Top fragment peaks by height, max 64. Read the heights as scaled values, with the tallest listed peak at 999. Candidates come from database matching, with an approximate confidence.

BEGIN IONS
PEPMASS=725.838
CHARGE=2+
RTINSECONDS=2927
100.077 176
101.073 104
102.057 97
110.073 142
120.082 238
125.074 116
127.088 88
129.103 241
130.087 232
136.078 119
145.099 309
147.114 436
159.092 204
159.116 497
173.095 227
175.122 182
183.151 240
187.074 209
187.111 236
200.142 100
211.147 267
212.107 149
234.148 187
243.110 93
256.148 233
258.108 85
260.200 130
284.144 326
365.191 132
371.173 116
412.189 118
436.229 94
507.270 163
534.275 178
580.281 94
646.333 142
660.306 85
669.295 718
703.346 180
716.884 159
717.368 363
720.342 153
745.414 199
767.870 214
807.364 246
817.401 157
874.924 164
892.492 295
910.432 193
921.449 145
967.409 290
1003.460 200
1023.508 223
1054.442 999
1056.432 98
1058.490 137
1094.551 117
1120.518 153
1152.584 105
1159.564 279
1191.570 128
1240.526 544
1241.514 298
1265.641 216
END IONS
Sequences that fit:
#1 LPWSC(cam)SADEVMR (very strong)
Theoretical neutral mass: 1449.6381 Da
Matched intensity: 29%
Protein's organism: Homo sapiens
Neutral mass: 1449.661 Da
Specificity: one end was not made by the enzyme
Residues the ladder does not order: C5-S6, A7-D8, E9-M11
Assignments: 1054.442 y9, 669.295 y11^2+, 1240.526 y10, 967.409 y8, 211.147 b2, 183.151 a2, 159.092 immonium W, 175.122 y1, 534.275 y4, 720.342 y6, 371.173 int. PWS, 102.057 immonium E

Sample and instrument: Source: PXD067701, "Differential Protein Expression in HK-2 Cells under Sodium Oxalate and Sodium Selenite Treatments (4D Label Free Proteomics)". The sample is from Homo sapiens. Sample details: strain: HK-2; material: cells; treatment: sodium oxalate. The peptides result from digestion with trypsin. The instrument in this experiment was Q Exactive; ions were fragmented by HCD.